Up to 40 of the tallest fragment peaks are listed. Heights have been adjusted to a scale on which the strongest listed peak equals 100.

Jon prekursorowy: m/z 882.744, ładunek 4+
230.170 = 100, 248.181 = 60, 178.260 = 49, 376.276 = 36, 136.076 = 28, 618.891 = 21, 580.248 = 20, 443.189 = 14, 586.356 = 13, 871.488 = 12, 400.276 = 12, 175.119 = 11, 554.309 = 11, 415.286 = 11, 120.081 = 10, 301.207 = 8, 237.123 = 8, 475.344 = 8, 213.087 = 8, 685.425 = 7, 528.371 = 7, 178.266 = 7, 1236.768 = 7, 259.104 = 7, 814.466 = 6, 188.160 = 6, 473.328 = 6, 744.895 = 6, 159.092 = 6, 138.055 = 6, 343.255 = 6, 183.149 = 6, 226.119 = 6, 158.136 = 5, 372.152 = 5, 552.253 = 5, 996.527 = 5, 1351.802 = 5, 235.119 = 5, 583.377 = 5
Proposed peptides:
#1 [+42.0106]-ASGNAHIGK[+229.1629]PAPDFTATAVVDGAFK[+229.1629]EVK[+229.1629]	fairly high
Modified residues: acetylation on the N-terminus, a TMT 6/10/11-plex tag on K9, a TMT 6/10/11-plex tag on K25 and a TMT 6/10/11-plex tag on K28 | Theoretical neutral mass: 3526.9393 Da | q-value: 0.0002 | Order taken from the database: A1-N4, I7-K9, P10-V20, G22-E26
Interpreted peaks: 120.081 is F immonium; 230.170 is tag ion; 259.104 is internal-SGN; 372.152 is b4; 376.276 is y1; 443.189 is b5; 475.344 is y2; 528.371 is internal-IGK[+229.1629]; 552.253 is a6; 554.309 is b9^2; 580.248 is b6; 583.377 is internal-GK[+229.1629]PA; 618.891 is y7^2; 1236.768 is y7; 1351.802 is y8

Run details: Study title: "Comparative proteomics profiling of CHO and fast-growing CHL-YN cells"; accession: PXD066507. Organism(s): Cricetulus griseus. Sample details: tmt channels: CHO-K1-IgG cells, CHL-YN-IgG cells, lung tissue (triplicates); fraction: 12. Proteins were cut into peptides with trypsin. Fragmentation by HCD; spectra measured on Orbitrap Fusion Lumos.